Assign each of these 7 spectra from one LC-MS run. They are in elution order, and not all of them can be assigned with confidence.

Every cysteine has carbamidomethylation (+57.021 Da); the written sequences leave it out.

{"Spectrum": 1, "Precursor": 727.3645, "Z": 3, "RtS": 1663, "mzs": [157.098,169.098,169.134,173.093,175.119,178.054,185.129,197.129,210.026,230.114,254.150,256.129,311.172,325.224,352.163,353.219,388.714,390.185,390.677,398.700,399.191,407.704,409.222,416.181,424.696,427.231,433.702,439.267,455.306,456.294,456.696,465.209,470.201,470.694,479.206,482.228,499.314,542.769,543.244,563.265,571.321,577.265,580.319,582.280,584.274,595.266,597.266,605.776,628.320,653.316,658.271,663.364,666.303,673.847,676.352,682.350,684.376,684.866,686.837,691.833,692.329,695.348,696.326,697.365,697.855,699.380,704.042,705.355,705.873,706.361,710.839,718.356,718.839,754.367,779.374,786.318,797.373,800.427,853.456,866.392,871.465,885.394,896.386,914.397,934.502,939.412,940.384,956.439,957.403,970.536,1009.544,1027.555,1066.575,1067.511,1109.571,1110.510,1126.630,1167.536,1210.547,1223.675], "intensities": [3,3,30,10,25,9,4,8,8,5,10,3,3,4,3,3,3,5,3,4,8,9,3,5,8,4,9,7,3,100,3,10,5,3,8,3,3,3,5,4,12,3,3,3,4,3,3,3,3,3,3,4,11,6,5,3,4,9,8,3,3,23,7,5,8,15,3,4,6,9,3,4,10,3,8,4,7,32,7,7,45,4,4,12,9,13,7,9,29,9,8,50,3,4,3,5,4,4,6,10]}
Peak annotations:
175.119 y1 +R
456.294 y4 +PAL
571.321 y5 +D
699.380 y6 +Q
800.427 y7 +T
871.465 y8 +A
970.536 y9 +V
1027.555 y10 +G
1126.630 y11 +V
1223.675 y12 +P
582.280 b4
696.326 b5 +N
797.373 b6 +T
399.191 b6++
957.403 b7 +C
479.206 b7++
577.265 b9++ +PV
1210.547 b10 +G
605.776 b10++
439.267 y4-NH3
682.350 y6-NH3
853.456 y8-H2O
427.231 y8-H2O++
1009.544 y10-H2O
390.185 b6-H2O++
390.677 b6-NH3++
940.384 b7-NH3
470.201 b7-H2O++
470.694 b7-NH3++
597.266 b10-NH3++
157.098 internal VG
169.098 internal PA
169.134 internal PV-CO
173.093 internal AT
185.129 internal AL
197.129 internal PV
230.114 internal TQ
254.150 internal PVG
353.219 internal PVGV
416.181 internal ATQD
Proposed peptide: K(carb)CHLNTCPVGVATQDPALR
How sure: 85%

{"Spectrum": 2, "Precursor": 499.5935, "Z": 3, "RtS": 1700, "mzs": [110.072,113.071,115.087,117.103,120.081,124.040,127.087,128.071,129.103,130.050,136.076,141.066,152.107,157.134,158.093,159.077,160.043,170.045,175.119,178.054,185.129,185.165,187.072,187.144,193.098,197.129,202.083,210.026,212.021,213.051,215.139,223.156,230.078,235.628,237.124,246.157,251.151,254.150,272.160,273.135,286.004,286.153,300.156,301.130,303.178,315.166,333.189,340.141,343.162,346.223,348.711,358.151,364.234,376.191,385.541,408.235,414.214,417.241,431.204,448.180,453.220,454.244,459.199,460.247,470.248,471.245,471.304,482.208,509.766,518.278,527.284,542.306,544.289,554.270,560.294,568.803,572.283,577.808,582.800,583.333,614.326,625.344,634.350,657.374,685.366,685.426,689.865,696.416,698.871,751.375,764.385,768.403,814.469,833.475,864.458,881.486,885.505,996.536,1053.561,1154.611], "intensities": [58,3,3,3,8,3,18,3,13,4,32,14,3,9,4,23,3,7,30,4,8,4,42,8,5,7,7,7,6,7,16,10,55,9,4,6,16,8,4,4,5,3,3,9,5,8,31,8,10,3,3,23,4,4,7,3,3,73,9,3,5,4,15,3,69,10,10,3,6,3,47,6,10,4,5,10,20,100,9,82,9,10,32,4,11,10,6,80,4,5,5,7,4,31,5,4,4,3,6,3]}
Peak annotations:
175.119 y1 +R
246.157 y2 +A
333.189 y3 +S
470.248 y4 +H
235.628 y4++
583.333 y5 +I
696.416 y6 +L
348.711 y6++
833.475 y7 +H
417.241 y7++
996.536 y8 +Y
1053.561 y9 +G
527.284 y9++
1154.611 y10 +T
577.808 y10++
385.541 y10+++
634.350 y11++ +L
698.871 y12++ +E
230.078 b2 +(carb)-GE
343.162 b3 +L
582.800 b10++
158.093 y1-NH3
453.220 y4-NH3
408.235 y7-H2O++
518.278 y9-H2O++
568.803 y10-H2O++
625.344 y11-H2O++
689.865 y12-H2O++
202.083 a2
315.166 a3
141.066 internal TG-H2O
159.077 internal TG
187.144 internal LT-CO
197.129 internal LT-H2O
215.139 internal LT
223.156 internal HL-CO
251.151 internal HL
254.150 internal LTG-H2O
272.160 internal LTG
273.135 internal YH-CO
301.130 internal YH
358.151 internal GYH
364.234 internal HLI
414.214 internal YHL
459.199 internal TGYH
110.072 imm H
136.076 imm Y
Proposed peptide: (carb)-GELTGYHLIHSAR
How sure: 80%

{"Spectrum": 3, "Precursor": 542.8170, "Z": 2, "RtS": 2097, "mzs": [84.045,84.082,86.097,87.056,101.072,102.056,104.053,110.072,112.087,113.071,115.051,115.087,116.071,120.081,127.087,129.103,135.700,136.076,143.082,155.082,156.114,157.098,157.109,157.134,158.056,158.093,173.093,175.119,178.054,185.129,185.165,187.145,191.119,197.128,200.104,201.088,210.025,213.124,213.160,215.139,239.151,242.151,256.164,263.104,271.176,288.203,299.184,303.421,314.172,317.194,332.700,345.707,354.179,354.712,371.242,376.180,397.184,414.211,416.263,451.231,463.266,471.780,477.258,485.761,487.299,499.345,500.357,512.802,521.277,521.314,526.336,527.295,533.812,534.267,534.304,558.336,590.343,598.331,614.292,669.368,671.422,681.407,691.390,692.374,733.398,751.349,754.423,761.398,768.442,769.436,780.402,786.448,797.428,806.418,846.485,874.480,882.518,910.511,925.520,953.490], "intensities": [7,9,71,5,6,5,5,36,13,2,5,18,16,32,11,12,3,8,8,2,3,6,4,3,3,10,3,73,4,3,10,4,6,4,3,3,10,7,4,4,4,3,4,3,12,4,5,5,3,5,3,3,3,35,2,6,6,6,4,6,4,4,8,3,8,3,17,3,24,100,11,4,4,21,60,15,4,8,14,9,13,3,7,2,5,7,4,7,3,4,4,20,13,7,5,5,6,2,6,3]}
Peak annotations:
175.119 y1 +R
288.203 y2 +I
416.263 y3 +Q
487.299 y4 +A
558.336 y5 +A
671.422 y6 +L
786.448 y7 +D
471.780 y8++ +R
143.082 b1 +(carb)-V
299.184 b2 +R
414.211 b3 +D
527.295 b4 +L
598.331 b5 +A
669.368 b6 +A
797.428 b7 +Q
910.511 b8 +I
157.109 y1-H2O
158.093 y1-NH3
271.176 y2-NH3
768.442 y7-H2O
925.520 y8-NH3
463.266 y8-NH3++
397.184 b3-NH3
780.402 b7-NH3
115.087 a1
769.436 a7
882.518 a8
533.812 precursor-H2O++
534.304 precursor-NH3++
256.164 internal LAA
84.045 imm Q-NH3
86.097 imm L/I
101.072 imm Q
112.087 imm R-NH3
Proposed peptide: (carb)-VRDLAAQIR
How sure: 75%

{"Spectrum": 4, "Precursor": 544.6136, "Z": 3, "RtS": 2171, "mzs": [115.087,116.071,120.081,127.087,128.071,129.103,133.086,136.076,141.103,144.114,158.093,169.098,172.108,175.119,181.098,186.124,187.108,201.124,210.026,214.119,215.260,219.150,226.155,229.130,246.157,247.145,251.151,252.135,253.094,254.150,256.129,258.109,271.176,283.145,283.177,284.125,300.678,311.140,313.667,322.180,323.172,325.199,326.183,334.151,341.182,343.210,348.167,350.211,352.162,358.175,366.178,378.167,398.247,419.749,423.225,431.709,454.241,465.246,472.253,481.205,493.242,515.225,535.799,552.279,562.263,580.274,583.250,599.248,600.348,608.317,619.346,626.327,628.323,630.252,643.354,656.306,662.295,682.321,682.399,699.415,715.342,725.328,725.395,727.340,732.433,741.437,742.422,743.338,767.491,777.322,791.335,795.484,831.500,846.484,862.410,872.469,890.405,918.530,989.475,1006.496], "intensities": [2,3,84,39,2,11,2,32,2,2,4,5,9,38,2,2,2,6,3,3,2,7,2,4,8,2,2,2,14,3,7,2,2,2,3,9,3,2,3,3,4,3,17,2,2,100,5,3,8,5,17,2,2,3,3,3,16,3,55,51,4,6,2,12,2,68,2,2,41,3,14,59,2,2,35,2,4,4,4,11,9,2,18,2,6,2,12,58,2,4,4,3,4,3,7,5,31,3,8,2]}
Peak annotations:
175.119 y1 +R
246.157 y2 +A
343.210 y3 +P
172.108 y3++
472.253 y4 +E
643.354 y5 +K(carb)
322.180 y5++
742.422 y6 +V
366.178 b3 +DIH
481.205 b4 +D
580.274 b5 +V
743.338 b6 +Y
890.405 b7 +F
989.475 b8 +V
158.093 y1-NH3
229.130 y2-NH3
325.199 y3-H2O
326.183 y3-NH3
454.241 y4-H2O
626.327 y5-NH3
313.667 y5-NH3++
725.395 y6-NH3
872.469 y7-NH3
348.167 b3-H2O
562.263 b5-H2O
725.328 b6-H2O
201.124 a2
552.279 a5
715.342 a6
862.410 a7
141.103 internal PA-CO
169.098 internal PA
219.150 internal FV-CO
247.145 internal FV
251.151 internal IH
253.094 internal HD
271.176 internal VK(carb)
283.145 internal YF-CO
311.140 internal YF
352.162 internal HDV
378.167 internal DVY
465.246 internal IHDV
515.225 internal HDVY
120.081 imm F
136.076 imm Y
Proposed peptide: DIHDVYFVK(carb)EPAR
How sure: 90%

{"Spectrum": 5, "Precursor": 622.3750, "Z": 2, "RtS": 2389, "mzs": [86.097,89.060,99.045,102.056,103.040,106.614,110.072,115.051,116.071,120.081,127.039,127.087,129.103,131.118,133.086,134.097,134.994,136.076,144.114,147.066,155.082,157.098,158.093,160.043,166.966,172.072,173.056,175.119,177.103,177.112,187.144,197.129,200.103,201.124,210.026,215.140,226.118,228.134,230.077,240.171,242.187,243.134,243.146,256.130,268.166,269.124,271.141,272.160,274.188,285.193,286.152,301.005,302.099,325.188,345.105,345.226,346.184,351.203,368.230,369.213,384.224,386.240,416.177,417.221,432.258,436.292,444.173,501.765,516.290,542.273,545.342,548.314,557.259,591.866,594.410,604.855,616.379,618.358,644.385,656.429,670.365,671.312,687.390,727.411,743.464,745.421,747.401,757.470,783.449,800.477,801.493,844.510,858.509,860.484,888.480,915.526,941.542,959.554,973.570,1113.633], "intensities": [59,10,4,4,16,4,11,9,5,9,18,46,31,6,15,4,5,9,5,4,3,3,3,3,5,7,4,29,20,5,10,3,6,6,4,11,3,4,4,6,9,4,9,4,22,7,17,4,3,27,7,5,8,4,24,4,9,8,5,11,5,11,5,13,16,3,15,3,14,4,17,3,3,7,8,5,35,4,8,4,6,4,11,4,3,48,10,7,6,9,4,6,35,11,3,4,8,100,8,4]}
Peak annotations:
175.119 y1 +R
274.188 y2 +V
345.226 y3 +A
432.258 y4 +S
545.342 y5 +L
616.379 y6 +A
745.421 y7 +E
858.509 y8 +L
959.554 y9 +T
285.193 b2 +LK(carb)
386.240 b3 +T
158.093 y1-NH3
727.411 y7-H2O
941.542 y9-H2O
1113.633 y10-NH3
268.166 b2-NH3
368.230 b3-H2O
369.213 b3-NH3
187.144 internal TL-CO
197.129 internal TL-H2O
201.124 internal LS
215.140 internal TL
243.134 internal LE
272.160 internal ALS
86.097 imm L/I
102.056 imm E
Proposed peptide: LK(carb)TLEALSAVR
How sure: 85%

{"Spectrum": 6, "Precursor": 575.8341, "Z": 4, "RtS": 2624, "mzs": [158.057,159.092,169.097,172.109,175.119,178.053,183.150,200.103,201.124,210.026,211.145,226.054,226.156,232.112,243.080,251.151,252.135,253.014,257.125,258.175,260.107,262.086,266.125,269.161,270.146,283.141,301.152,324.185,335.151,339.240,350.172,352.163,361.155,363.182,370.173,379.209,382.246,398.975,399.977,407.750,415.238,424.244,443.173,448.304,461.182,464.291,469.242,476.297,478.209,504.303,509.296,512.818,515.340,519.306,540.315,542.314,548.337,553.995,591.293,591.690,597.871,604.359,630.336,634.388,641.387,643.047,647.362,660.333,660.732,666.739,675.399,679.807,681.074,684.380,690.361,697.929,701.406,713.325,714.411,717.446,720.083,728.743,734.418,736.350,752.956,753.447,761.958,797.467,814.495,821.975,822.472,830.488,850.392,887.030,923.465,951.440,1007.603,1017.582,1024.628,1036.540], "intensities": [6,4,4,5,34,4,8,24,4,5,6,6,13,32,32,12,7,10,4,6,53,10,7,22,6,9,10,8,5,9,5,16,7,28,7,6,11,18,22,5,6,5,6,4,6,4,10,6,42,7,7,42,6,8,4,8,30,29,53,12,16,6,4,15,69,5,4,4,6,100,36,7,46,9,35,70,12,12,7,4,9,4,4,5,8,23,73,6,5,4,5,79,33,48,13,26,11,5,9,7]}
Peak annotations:
175.119 y1 +R
515.340 y4 +AIR
258.175 y4++
701.406 y6 +GE
814.495 y7 +L
407.750 y7++
464.291 y8++ +L
1024.628 y9 +P
512.818 y9++
548.337 y10++ +A
597.871 y11++ +V
641.387 y12++ +S
697.929 y13++ +L
761.958 y14++ +Q
830.488 y15++ +H
553.995 y15+++
887.030 y16++ +L
591.690 y16+++
681.074 y18+++ +PK(carb)
734.418 y19+++ +C
260.107 b2 +VC
684.380 y6-NH3
797.467 y7-NH3
1007.603 y9-NH3
504.303 y9-NH3++
752.956 y14-H2O++
753.447 y14-NH3++
821.975 y15-NH3++
630.336 b11-NH3++
232.112 a2
169.097 internal AP
183.150 internal PL-CO
201.124 internal LS
211.145 internal PL
251.151 internal LH
266.125 internal HQ
269.161 internal PK(carb)
379.209 internal LHQ
382.246 internal PK(carb)L
519.306 internal PK(carb)LH
647.362 internal PK(carb)LHQ
822.472 y15-NH3++ isotope
Proposed peptide: VCPK(carb)LHQLSVAPLLGEAIRR
How sure: 90%

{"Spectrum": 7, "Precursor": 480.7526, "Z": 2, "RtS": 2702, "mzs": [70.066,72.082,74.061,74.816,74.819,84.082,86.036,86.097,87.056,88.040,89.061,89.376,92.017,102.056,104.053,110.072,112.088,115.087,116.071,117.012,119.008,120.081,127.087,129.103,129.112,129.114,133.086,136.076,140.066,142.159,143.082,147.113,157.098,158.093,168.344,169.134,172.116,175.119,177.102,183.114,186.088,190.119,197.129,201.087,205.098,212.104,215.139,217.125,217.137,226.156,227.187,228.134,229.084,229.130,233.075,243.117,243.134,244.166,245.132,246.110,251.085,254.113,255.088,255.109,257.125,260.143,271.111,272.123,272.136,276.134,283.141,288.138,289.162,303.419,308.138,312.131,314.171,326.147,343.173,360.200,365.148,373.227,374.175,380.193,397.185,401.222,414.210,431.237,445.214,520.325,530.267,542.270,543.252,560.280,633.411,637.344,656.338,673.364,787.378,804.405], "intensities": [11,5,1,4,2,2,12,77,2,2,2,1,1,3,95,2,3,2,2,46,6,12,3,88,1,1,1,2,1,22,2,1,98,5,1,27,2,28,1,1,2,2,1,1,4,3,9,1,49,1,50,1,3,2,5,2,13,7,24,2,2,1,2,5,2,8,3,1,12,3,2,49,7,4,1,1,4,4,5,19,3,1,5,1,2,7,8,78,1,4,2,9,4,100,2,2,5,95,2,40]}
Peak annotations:
175.119 y1 +R
289.162 y2 +N
360.200 y3 +A
431.237 y4 +A
560.280 y5 +E
673.364 y6 +L
804.405 y7 +M
157.098 b1 +(carb)-L
288.138 b2 +M
401.222 b3 +L
530.267 b4 +E
158.093 y1-NH3
272.136 y2-NH3
343.173 y3-NH3
414.210 y4-NH3
542.270 y5-H2O
543.252 y5-NH3
656.338 y6-NH3
787.378 y7-NH3
129.103 a1
260.143 a2
373.227 a3
115.087 internal AA-CO
143.082 internal AA
186.088 internal AN
201.087 internal EA
215.139 internal LE-CO
217.137 internal ML-CO
243.134 internal LE
245.132 internal ML
254.113 internal EAA-H2O
257.125 internal AAN
272.123 internal EAA
314.171 internal LEA
374.175 internal MLE
445.214 internal MLEA
86.097 imm L/I
87.056 imm N
102.056 imm E
104.053 imm M
112.088 imm R-NH3
129.114 imm R
Proposed peptide: (carb)-LMLEAANR
How sure: 90%

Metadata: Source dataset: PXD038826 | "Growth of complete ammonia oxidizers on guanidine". Organism of origin: Candidatus Nitrospira inopinata. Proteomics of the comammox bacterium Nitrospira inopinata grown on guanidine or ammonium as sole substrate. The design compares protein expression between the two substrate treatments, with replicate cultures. The enzyme used for digestion was trypsin. The instrument was Q Exactive HF, and the fragmentation method was HCD.